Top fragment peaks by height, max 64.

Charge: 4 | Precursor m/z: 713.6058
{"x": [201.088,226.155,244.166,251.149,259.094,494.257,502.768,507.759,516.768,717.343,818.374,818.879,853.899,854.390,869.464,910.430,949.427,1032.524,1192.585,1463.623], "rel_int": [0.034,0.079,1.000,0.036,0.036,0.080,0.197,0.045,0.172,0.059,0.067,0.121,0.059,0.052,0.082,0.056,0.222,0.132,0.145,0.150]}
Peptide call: FKHLATGNYLAAEENPSYKGDVSDPK
Confidence: 90%
Calculated monoisotopic mass: 2850.3824 Da | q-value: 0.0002 | From protein: Inositol 1,4,5-trisphosphate-gated calcium channel ITPR3 (Itpr3, P70227) | Observed mass: 2850.394 Da | Stretches of unproven order: F1-N8, A12-N15, P16-K19, G20-D24, P25-K26
Interpreted peaks: 201.088 internal AE, 226.155 y2-H2O, 244.166 y2, 251.149 internal HL, 259.094 internal EE, 507.759 b9-H2O^2+, 516.768 b9^2+, 717.343 y7, 818.374 y15^2+, 818.879 y15^2+ 13C, 853.899 y16^2+, 869.464 b8, 910.430 y17^2+, 1032.524 b9, 1192.585 y11

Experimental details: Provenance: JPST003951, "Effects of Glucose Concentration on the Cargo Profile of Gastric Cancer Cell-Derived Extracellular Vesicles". The material is from Mus musculus. Sample conditions: strain: GAN-KP gastric cancer cells; material: extracellular vesicles from conditioned medium. The digesting enzyme was trypsin. Mass spectrometer used: Q Exactive.